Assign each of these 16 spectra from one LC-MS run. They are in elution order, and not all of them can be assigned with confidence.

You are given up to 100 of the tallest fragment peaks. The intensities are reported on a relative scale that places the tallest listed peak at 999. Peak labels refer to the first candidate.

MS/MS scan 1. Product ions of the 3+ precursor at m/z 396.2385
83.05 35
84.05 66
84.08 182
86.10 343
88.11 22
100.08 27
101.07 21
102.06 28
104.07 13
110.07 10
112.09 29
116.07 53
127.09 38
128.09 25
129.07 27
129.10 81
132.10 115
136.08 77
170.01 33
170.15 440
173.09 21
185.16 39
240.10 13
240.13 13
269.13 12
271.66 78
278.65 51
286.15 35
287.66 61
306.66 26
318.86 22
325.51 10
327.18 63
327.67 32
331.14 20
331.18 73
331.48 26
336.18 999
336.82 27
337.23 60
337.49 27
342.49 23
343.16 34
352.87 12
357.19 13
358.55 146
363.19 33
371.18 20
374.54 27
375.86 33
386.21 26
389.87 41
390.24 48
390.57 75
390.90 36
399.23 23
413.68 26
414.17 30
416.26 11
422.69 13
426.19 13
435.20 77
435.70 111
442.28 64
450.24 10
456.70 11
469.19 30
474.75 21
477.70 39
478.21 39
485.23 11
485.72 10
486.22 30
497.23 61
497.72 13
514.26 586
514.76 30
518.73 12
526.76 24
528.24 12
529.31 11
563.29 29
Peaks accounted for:
- 84.05: imm E-H2O
- 84.08: imm K-NH3
- 86.10: imm L/I
- 102.06: imm E
- 112.09: imm R-NH3
- 132.10: y1
- 269.13: b2-NH3
- 286.15: b2
- 337.23: y5 2+
- 390.24: p-H2O 3+
- 399.23: b3
- 442.28: y7-H2O 2+
- 497.23: b4-NH3
- 514.26: b4
Proposed peptide: RELDRRKTL (confidence 40%)
Precursor neutral mass: 1185.694 Da

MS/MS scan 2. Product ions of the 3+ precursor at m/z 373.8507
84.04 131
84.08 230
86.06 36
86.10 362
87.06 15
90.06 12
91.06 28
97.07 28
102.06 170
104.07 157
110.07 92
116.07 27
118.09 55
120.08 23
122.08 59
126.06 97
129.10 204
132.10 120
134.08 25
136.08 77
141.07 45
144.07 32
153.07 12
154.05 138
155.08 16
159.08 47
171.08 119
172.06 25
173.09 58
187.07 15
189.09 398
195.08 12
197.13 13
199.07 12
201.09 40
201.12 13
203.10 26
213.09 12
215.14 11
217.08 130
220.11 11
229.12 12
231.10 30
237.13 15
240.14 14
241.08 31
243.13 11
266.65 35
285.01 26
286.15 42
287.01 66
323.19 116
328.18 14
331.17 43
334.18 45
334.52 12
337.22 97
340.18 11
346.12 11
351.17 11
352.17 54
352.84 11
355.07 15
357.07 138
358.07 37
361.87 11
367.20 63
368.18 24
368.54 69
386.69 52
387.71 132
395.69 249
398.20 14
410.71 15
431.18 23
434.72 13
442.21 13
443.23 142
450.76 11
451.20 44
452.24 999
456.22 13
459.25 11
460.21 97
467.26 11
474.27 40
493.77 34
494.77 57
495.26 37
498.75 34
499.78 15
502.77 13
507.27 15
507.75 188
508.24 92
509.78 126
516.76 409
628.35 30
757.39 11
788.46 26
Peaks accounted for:
- 84.04: imm E-H2O
- 86.10: imm L/I
- 102.06: imm E
- 132.10: y1
- 159.08: internal EG-CO
- 187.07: internal EG
- 189.09: a2
- 199.07: b2-H2O
- 201.12: y2-H2O
- 217.08: b2
- 323.19: y6 2+
- 346.12: b3
- 387.71: y7 2+
- 442.21: b8-H2O 2+
- 443.23: y8-H2O 2+
- 452.24: y8 2+
- 507.75: y9-H2O 2+
- 508.24: y9-NH3 2+
- 516.76: y9 2+
- 628.35: y6-NH3
- 757.39: y7-NH3
Proposed peptide: SEEEGRRGSL (confidence 95%)
Protein match: Nardilysin (NRDC, O43847)
Location: 86-95
Precursor neutral mass: 1118.530 Da

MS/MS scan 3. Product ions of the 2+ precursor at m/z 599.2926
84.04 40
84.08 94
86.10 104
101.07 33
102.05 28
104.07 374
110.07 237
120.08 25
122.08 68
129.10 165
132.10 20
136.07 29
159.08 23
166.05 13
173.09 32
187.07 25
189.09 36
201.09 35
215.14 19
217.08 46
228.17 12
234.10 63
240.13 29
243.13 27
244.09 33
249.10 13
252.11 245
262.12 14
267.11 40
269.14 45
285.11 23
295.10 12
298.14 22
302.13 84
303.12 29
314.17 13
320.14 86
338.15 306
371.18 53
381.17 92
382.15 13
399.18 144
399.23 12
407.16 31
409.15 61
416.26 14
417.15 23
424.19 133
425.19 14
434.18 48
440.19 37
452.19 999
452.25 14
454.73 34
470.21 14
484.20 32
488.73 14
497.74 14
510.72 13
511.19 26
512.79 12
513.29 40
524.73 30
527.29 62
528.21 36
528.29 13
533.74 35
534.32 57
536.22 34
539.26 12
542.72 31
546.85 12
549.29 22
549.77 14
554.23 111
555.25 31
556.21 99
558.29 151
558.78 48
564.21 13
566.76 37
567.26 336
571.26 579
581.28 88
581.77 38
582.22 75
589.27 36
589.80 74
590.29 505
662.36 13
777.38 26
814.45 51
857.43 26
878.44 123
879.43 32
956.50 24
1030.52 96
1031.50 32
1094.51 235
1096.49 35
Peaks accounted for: -
Proposed peptide: not identified
Precursor neutral mass: 1196.571 Da

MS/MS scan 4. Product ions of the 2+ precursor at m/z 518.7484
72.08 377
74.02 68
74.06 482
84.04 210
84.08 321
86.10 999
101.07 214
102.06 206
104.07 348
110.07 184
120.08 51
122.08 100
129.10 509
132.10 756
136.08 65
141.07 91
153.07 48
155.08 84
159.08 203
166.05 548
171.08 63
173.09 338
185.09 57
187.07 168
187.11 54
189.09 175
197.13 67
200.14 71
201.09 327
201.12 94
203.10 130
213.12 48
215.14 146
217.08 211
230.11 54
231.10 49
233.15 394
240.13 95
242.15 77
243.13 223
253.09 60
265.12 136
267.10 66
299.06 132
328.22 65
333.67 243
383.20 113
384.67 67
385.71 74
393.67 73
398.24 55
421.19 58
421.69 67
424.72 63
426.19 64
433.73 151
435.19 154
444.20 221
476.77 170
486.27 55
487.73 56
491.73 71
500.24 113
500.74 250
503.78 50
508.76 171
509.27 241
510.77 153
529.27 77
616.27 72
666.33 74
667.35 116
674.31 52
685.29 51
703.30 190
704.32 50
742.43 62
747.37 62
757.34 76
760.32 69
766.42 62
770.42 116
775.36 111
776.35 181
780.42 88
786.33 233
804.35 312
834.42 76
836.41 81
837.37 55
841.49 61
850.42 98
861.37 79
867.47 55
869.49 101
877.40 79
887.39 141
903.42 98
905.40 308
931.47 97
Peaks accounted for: -
Proposed peptide: unassigned
Precursor neutral mass: 1035.482 Da

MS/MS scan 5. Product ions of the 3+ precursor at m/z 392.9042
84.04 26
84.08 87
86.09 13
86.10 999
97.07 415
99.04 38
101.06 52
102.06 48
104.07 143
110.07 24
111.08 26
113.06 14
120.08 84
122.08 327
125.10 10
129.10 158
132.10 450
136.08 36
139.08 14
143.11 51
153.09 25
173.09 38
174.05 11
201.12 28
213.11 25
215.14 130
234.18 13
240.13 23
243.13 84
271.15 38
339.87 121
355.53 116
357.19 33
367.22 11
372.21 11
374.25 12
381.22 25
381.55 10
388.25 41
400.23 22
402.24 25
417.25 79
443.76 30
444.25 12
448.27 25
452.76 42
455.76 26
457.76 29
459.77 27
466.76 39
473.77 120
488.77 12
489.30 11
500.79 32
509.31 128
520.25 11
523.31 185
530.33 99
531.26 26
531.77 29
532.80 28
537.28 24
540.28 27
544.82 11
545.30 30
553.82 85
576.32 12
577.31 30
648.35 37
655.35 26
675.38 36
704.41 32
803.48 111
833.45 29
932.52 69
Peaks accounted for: -
Proposed peptide: no peptide assigned
Precursor neutral mass: 1175.691 Da

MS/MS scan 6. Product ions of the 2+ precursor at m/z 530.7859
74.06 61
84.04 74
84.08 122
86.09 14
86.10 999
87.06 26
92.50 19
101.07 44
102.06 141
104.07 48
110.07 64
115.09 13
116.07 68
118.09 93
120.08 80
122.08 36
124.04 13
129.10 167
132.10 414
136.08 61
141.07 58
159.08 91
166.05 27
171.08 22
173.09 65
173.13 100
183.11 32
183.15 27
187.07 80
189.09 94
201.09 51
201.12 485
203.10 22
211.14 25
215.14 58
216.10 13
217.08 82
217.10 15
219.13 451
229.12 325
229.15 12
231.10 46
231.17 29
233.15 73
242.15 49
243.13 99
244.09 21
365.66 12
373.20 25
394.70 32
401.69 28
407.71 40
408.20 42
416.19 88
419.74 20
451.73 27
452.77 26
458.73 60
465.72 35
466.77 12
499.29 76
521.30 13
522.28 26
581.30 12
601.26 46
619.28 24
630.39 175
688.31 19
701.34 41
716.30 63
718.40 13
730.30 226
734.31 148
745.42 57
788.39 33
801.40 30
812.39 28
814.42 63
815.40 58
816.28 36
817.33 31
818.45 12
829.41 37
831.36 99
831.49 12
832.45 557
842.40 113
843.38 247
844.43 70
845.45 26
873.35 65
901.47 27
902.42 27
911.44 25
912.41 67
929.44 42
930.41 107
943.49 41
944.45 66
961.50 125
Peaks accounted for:
- 74.06: imm T
- 84.04: imm E-H2O
- 86.10: imm L/I
- 101.07: imm Q
- 102.06: imm E
- 132.10: y1
- 189.09: internal ES-CO
- 201.12: a2
- 217.08: internal ES
- 229.12: b2
- 242.15: y2-H2O
- 243.13: y2-NH3
- 522.28: p-NH3 2+
- 630.39: y5
- 745.42: y6
- 801.40: b7
- 832.45: y7
- 943.49: y8-H2O
- 961.50: y8
Proposed peptide: VESDTRIQL (confidence 98%)
Protein match: Receptor-type tyrosine-protein phosphatase F (PTPRF, P10586)
Location: 522-530
Precursor neutral mass: 1059.557 Da

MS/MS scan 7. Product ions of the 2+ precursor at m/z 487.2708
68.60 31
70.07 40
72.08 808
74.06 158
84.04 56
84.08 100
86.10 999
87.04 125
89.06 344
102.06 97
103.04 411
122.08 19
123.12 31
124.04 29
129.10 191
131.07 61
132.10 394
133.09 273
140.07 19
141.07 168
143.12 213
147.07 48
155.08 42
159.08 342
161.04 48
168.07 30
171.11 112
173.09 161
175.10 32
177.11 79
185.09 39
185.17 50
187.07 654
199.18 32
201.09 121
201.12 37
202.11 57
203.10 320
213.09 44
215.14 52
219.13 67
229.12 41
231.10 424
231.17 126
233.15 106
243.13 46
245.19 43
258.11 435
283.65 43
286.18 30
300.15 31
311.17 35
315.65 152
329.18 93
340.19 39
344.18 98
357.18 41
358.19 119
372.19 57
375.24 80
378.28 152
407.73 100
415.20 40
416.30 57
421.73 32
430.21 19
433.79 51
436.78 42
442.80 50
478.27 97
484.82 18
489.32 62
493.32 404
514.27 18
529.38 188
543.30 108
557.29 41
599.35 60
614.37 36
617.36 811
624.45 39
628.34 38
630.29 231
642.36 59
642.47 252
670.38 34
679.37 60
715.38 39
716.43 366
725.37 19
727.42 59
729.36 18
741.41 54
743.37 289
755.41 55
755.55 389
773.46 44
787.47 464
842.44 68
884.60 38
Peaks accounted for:
- 72.08: imm V
- 84.04: imm E-H2O
- 86.10: imm L/I
- 102.06: imm E
- 132.10: y1
- 143.12: internal AV-CO
- 159.08: a2
- 171.11: internal AV
- 173.09: internal EA-CO
- 187.07: b2
- 201.09: internal EA
- 201.12: y2-H2O
- 215.14: internal EL-CO
- 219.13: y2
- 229.12: internal VE
- 243.13: internal EL
- 258.11: b3
- 300.15: internal EAV
- 329.18: a4
- 357.18: b4
- 375.24: y3
- 478.27: p-H2O 2+
- 599.35: y5-H2O
- 617.36: y5
- 716.43: y6
- 755.41: b7
- 787.47: y7
- 842.44: b8
Proposed peptide: GEAVELRSL (confidence 95%)
Protein match: Prostamide/prostaglandin F synthase (PRXL2B, Q8TBF2)
Location: 20-28
Precursor neutral mass: 972.527 Da

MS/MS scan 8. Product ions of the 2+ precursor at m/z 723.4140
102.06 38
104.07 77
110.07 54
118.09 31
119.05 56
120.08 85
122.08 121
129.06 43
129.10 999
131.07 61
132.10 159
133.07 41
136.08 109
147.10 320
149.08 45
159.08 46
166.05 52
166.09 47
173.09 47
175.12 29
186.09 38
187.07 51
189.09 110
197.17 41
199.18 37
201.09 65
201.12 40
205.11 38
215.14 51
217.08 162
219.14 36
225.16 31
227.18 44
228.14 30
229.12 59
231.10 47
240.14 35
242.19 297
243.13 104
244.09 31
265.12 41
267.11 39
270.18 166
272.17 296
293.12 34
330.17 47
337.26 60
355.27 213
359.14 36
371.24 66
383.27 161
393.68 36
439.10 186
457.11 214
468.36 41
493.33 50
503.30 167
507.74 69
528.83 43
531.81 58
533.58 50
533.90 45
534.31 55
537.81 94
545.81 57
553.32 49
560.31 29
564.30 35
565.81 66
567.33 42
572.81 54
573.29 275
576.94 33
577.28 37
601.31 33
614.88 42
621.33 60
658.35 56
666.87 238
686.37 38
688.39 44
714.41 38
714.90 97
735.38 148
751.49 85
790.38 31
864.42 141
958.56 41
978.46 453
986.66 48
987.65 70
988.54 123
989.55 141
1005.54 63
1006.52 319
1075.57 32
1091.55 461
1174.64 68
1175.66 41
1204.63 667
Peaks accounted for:
- 102.06: imm E
- 136.08: imm Y
- 175.12: y1
- 225.16: b2-NH3
- 242.19: b2
- 272.17: y2
- 337.26: b3-H2O
- 355.27: b3
- 371.24: y3
- 468.36: b4
- 534.31: y4
- 621.33: y5
- 658.35: y11-NH3 2+
- 666.87: y11 2+
- 714.41: p-H2O 2+
- 714.90: p-NH3 2+
- 735.38: y6
- 864.42: y7
- 978.46: y8
- 1075.57: b9
- 1091.55: y9
- 1174.64: b10
- 1204.63: y10
Proposed peptide: IKLLNENSYVPR (confidence 90%)
Protein match: Transferrin receptor protein 1 (TFRC, P02786)
Location: 144-155
Precursor neutral mass: 1444.813 Da

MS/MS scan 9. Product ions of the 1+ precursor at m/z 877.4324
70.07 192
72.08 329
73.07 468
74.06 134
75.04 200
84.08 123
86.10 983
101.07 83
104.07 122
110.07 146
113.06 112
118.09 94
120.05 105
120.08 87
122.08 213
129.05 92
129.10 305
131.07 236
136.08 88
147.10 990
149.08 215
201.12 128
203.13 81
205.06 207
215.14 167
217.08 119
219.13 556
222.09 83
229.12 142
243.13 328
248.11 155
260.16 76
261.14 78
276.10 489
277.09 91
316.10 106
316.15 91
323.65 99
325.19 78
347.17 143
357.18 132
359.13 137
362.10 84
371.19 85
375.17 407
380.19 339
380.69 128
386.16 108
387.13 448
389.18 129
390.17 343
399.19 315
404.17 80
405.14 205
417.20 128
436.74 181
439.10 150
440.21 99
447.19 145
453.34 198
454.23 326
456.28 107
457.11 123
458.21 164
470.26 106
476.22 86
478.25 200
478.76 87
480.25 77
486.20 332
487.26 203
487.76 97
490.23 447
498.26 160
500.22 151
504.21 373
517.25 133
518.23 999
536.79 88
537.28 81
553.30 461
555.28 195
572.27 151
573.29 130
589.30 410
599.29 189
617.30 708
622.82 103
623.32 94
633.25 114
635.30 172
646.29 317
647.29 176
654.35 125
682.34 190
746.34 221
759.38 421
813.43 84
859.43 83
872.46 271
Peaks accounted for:
- 72.08: imm V
- 86.10: imm L/I
- 215.14: a2
- 243.13: b2
- 261.14: y2
- 276.10: internal M(+15.99)GA
- 357.18: internal GAVE
- 375.17: internal M(+15.99)GAV
- 390.17: b3
- 405.14: internal EM(+15.99)GA
- 447.19: b4
- 454.23: b5-CH4SO
- 470.26: y5-H2O
- 490.23: a5
- 500.22: b5-H2O
- 518.23: b5
- 553.30: b6-CH4SO
- 589.30: a6
- 599.29: b6-H2O
- 617.30: b6
- 635.30: y6
- 682.34: b7-CH4SO
- 746.34: b7
- 813.43: p-CH4SO
- 859.43: p-H2O
Proposed peptide: LEM(+15.99)GAVEI (confidence 80%); or LEM(+15.99)GAVEL (confidence 10%)
The I/L forms fit the peaks equally well.
Precursor neutral mass: 876.425 Da

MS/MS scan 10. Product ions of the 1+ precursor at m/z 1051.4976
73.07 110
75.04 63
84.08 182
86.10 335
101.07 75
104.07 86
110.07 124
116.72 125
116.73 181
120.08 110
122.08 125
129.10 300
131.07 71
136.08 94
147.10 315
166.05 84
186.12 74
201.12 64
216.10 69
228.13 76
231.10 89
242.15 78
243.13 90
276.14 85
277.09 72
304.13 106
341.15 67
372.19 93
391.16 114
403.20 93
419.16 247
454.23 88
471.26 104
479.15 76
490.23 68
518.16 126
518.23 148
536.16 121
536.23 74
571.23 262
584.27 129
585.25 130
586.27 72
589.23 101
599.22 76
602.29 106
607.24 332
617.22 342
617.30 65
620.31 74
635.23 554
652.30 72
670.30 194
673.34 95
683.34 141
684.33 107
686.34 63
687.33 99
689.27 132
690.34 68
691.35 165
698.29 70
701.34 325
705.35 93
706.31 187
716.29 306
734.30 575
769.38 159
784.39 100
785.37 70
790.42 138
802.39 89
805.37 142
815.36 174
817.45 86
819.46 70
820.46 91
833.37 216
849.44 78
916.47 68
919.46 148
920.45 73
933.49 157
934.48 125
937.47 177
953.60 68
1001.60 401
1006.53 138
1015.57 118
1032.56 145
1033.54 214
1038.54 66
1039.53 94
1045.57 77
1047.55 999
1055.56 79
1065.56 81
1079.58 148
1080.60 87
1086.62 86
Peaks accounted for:
- 86.10: imm L/I
- 201.12: y2-H2O
- 479.15: b4
- 518.16: b5-H2O
- 536.16: b5
- 571.23: b6-CH4SO
- 607.24: a6
- 617.22: b6-H2O
- 635.23: b6
- 670.30: b7-CH4SO
- 706.31: a7
- 716.29: b7-H2O
- 734.30: b7
- 769.38: b8-CH4SO
- 805.37: a8
- 815.36: b8-H2O
- 833.37: b8
Proposed peptide: SEDM(+15.99)GVVVSL (confidence 95%)
Protein match: Double-stranded RNA-specific adenosine deaminase (ADAR, P55265)
Location: 878-887
Precursor neutral mass: 1050.490 Da

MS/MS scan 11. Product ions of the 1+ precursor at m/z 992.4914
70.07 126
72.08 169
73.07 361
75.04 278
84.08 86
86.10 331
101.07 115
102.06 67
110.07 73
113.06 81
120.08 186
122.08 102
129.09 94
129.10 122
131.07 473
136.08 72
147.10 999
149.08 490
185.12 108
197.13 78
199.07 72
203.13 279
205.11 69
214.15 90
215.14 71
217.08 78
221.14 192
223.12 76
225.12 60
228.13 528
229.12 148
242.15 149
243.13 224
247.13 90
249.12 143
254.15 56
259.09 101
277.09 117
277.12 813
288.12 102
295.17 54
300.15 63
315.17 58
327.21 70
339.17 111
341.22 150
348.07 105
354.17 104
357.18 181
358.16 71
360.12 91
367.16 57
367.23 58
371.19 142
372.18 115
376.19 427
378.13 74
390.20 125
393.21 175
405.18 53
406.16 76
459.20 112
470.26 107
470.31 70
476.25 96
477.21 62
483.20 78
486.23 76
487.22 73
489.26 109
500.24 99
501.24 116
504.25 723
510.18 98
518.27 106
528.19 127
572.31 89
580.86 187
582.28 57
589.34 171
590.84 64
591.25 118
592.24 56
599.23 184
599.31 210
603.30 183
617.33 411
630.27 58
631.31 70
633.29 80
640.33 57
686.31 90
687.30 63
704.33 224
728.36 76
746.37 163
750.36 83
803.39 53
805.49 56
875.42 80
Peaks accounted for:
- 72.08: imm V
- 86.10: imm L/I
- 101.07: imm Q
- 102.06: imm E
- 120.08: imm F
- 229.12: y2-H2O
- 247.13: y2
- 249.12: a2
- 277.12: b2
- 339.17: internal EVQ-H2O
- 341.22: internal VQI
- 354.17: internal IEE-H2O
- 357.18: internal EVQ
- 358.16: y3-H2O
- 371.19: internal QIE
- 372.18: internal IEE
- 376.19: b3
- 470.26: internal EVQI
- 476.25: a4
- 486.23: b4-H2O
- 487.22: b4-NH3
- 489.26: y4
- 500.24: internal QIEE
- 504.25: b4
- 617.33: b5
- 728.36: b6-H2O
- 746.37: b6
- 875.42: b7
Proposed peptide: FEVQIEEV (confidence 95%)
Protein match: Interleukin enhancer-binding factor 2 (ILF2, Q12905)
Location: 95-102
Precursor neutral mass: 991.484 Da
Probably co-isolated: LEFPSGETI [z=1] - b2 243.13, b3 390.20, y6 603.30, b6 631.31, y7 750.36

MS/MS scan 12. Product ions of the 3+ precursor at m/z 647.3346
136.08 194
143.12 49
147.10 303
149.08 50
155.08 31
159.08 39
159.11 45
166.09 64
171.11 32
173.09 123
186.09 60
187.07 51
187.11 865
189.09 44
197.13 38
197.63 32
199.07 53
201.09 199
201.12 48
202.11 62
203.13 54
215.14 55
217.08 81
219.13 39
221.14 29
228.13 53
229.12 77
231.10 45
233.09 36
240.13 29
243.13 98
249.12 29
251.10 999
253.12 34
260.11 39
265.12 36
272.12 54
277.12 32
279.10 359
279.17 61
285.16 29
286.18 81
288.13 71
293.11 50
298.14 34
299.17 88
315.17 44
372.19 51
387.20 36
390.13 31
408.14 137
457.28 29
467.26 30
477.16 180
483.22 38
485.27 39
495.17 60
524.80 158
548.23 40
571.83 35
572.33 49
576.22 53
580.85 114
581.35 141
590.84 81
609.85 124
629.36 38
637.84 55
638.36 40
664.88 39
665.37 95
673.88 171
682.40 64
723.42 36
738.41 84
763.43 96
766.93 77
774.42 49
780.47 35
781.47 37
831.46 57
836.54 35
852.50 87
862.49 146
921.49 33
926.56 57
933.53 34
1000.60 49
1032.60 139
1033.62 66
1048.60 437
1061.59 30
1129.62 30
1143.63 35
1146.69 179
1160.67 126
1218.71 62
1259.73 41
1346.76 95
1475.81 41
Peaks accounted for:
- 136.08: imm Y
- 143.12: internal GL-CO
- 171.11: internal GL
- 186.09: internal QG
- 187.11: y2
- 189.09: internal ES-CO
- 197.13: internal VP
- 199.07: internal ES-H2O
- 217.08: internal ES
- 228.13: internal VQ
- 251.10: a2
- 265.12: internal YE-CO
- 279.10: b2
- 285.16: internal VQG
- 286.18: y3
- 293.11: internal YE
- 299.17: internal QGL
- 315.17: internal SVQ
- 372.19: internal SVQG
- 390.13: b3-H2O
- 408.14: b3
- 477.16: b4-H2O
- 495.17: b4
- 524.80: y9 2+
- 576.22: b5-H2O
- 609.85: y11 2+
- 665.37: y12-NH3 2+
- 673.88: y12 2+
- 723.42: y13 2+
- 763.43: internal PAFRYK
- 766.93: y14 2+
- 831.46: y15 2+
- 1048.60: y9
- 1218.71: y11
- 1346.76: y12
Proposed peptide: DYESVQGLPAFRYKVPA (confidence 99%)
Protein match: Lysosome membrane protein 2 (SCARB2, Q14108)
Location: 283-299
Precursor neutral mass: 1938.982 Da

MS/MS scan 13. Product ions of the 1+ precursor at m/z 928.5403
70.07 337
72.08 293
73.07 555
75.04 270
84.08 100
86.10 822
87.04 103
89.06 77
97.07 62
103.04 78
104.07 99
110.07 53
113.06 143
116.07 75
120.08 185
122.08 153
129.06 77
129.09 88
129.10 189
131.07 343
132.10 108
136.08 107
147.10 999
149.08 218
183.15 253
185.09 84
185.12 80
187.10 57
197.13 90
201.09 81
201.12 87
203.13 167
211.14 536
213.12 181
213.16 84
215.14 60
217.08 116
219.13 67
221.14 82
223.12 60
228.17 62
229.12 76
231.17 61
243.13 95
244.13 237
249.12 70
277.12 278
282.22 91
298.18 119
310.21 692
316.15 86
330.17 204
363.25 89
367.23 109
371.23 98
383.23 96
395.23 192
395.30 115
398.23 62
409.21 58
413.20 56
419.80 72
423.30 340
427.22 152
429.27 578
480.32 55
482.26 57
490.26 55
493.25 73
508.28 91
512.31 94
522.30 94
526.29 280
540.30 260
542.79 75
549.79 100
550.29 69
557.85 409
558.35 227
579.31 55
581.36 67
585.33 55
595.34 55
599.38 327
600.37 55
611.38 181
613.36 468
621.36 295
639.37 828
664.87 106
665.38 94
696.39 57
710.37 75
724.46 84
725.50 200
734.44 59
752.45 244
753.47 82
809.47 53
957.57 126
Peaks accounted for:
- 70.07: imm P
- 72.08: imm V
- 86.10: imm L/I
- 217.08: b2
- 310.21: internal PLV
- 330.17: b3
- 371.23: y4-H2O
- 409.21: b4-H2O
- 423.30: internal LPLV
- 427.22: b4
- 480.32: internal PLVIG
- 512.31: a5
- 522.30: b5-H2O
- 540.30: b5
- 581.36: y6-H2O
- 599.38: y6
- 611.38: a6
- 621.36: b6-H2O
- 639.37: b6
- 724.46: a7
- 734.44: b7-H2O
- 752.45: b7
Proposed peptide: SELPLVIGT (confidence 90%)
Protein match: Sodium-coupled neutral amino acid transporter 5 (SLC38A5, Q8WUX1)
Location: 148-156
Precursor neutral mass: 927.533 Da

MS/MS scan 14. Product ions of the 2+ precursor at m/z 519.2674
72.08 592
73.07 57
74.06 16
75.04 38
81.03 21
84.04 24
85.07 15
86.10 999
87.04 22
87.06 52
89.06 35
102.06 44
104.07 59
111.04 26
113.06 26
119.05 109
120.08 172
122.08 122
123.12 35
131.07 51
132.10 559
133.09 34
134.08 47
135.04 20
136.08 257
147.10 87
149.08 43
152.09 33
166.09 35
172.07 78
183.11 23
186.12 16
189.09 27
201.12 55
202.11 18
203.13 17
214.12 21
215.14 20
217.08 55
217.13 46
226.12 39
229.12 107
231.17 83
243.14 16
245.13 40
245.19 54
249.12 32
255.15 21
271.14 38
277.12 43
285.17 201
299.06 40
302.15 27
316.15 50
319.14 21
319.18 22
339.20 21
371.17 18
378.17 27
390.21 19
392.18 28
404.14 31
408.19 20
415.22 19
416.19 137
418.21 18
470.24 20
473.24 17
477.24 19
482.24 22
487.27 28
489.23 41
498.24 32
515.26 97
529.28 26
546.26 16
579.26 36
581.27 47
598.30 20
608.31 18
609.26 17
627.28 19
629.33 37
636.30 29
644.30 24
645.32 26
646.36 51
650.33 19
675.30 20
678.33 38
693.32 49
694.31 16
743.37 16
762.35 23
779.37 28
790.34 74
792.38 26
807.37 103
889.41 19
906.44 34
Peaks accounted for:
- 72.08: imm V
- 86.10: imm L/I
- 87.06: imm N
- 120.08: imm F
- 132.10: y1
- 136.08: imm Y
- 172.07: internal GN
- 186.12: internal NV-CO
- 201.12: a2
- 214.12: internal NV
- 217.13: internal PF-CO
- 229.12: b2
- 231.17: y2
- 245.13: internal PF
- 271.14: internal GNV
- 302.15: internal PFG
- 319.14: internal FGN
- 392.18: b3
- 408.19: internal YPF
- 416.19: internal PFGN
- 418.21: internal FGNV
- 489.23: b4
- 515.26: internal PFGNV
- 608.31: a5
- 629.33: y6-NH3
- 636.30: b5
- 646.36: y6
- 693.32: b6
- 779.37: a7
- 790.34: b7-NH3
- 807.37: b7
- 889.41: b8-NH3
- 906.44: b8
Proposed peptide: LDYPFGNVL (confidence 95%)
Protein match: N-acylethanolamine-hydrolyzing acid amidase (NAAA, Q02083)
Location: 144-152
Precursor neutral mass: 1036.520 Da

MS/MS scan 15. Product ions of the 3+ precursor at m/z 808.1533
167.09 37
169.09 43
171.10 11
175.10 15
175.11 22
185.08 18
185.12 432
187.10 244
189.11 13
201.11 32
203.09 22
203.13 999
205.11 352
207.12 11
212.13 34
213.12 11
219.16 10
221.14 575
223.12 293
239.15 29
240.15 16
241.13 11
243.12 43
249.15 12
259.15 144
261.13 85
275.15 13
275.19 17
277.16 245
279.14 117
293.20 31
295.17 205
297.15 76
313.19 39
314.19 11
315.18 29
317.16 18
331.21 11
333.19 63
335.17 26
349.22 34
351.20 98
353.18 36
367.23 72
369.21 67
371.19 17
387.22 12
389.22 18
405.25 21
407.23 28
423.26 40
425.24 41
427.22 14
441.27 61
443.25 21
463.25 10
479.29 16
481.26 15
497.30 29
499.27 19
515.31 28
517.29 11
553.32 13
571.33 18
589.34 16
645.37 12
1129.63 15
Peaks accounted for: -
Proposed peptide: not identified
Precursor neutral mass: 2421.438 Da

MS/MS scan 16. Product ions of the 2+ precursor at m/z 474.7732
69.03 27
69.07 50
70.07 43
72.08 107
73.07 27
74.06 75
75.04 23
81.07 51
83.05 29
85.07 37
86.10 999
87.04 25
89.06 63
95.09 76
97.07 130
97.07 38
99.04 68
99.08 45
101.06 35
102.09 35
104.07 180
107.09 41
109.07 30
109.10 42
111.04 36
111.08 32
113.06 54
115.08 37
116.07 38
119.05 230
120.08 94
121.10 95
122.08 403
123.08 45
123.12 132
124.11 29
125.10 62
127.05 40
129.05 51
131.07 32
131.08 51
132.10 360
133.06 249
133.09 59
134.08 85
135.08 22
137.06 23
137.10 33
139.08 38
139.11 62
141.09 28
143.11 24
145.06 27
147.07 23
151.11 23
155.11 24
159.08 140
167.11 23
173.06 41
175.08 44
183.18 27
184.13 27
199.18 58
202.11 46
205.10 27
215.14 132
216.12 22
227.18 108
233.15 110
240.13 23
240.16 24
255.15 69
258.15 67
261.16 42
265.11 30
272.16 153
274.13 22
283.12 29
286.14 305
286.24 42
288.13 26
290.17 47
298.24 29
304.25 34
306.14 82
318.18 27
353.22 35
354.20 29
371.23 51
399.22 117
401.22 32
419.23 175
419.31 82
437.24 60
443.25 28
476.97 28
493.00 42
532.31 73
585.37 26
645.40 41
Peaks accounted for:
- 74.06: imm T
- 86.10: imm L/I
- 120.08: imm F
- 132.10: y1
- 145.06: a2
- 173.06: b2
- 215.14: y2-H2O
- 233.15: y2
- 258.15: a3
- 272.16: y3-H2O
- 286.14: b3
- 288.13: internal FGT-H2O
- 290.17: y3
- 306.14: internal FGT
- 318.18: internal LFG
- 371.23: a4
- 399.22: b4
- 419.23: y4-H2O
- 437.24: y4
- 532.31: y5-H2O
- 645.40: y6-H2O
Proposed peptide: GDILLFGTL (confidence 95%)
Protein match: Small integral membrane protein 7 (SMIM7, Q9BQ49)
Location: 3-11
Precursor neutral mass: 947.532 Da

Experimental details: The origin of the sample is Homo sapiens. HLA class I peptides immunopurified from 1x10^9 cells with W6/32 antibody, eluted with 1% TFA, 5 kDa filtered; Reprosil C18-Aqua capillary column, 180 min 7-40% acetonitrile gradient, Q Exactive Plus data-dependent MS/MS. Conditions of this sample: strain: HMy2.C1R transfected with HLA-B*40:02; material: B lymphoblastoid cells; extract: HLA class I-bound peptides (W6/32 immunoaffinity, acid elution). Measurement was carried out with no protease digestion. The fragments were produced by HCD.